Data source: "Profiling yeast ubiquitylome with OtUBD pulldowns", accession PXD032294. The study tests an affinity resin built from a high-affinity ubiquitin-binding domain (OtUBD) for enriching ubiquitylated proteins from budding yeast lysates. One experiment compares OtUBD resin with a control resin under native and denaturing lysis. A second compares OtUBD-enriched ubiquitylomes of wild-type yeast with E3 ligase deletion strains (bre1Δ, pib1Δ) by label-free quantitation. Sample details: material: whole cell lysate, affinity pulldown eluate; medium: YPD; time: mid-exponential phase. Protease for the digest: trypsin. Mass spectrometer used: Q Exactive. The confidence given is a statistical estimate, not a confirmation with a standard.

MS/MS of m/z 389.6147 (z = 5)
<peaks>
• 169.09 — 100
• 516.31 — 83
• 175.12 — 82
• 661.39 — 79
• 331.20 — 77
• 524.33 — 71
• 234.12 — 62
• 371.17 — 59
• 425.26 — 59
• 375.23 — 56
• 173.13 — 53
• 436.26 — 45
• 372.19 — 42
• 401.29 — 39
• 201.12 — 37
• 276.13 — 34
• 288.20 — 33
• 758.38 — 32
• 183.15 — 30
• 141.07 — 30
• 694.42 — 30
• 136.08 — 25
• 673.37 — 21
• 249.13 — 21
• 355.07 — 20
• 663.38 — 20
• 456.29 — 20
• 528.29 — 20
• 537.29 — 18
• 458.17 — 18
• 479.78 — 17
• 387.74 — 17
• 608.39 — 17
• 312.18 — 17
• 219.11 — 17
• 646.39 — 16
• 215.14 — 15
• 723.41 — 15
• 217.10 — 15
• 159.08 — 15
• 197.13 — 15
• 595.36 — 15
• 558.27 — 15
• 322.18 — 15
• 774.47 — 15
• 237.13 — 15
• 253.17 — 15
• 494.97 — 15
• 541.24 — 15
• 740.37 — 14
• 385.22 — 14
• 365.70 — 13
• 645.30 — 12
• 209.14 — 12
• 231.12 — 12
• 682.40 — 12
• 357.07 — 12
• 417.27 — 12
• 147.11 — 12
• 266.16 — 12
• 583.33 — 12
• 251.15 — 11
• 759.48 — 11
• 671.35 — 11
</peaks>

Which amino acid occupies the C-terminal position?
Arginine (R).

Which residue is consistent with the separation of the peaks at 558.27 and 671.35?
Subtraction gives 113.08, which matches the residue mass of leucine or isoleucine (L/I) (113.08).

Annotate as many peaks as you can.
[(175.12, "y1 +R"), (312.18, "y2 +H"), (425.26, "y3 +L"), (524.33, "y4 +V"), (661.39, "y5 +H"), (331.20, "y5^2+"), (774.47, "y6 +I"), (387.74, "y6^2+"), (436.26, "y7^2+ +P"), (479.78, "y8^2+ +S"), (537.29, "y9^2+ +D"), (266.16, "b2 +KH"), (558.27, "b4 +YE"), (671.35, "b5 +I"), (758.38, "b6 +S"), (528.29, "y9-H2O^2+"), (249.13, "b2-NH3"), (541.24, "b4-NH3"), (740.37, "b6-H2O"), (136.08, "Y immonium")]

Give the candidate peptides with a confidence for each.
KHYEISIDSPIHVLHR - firm, 99%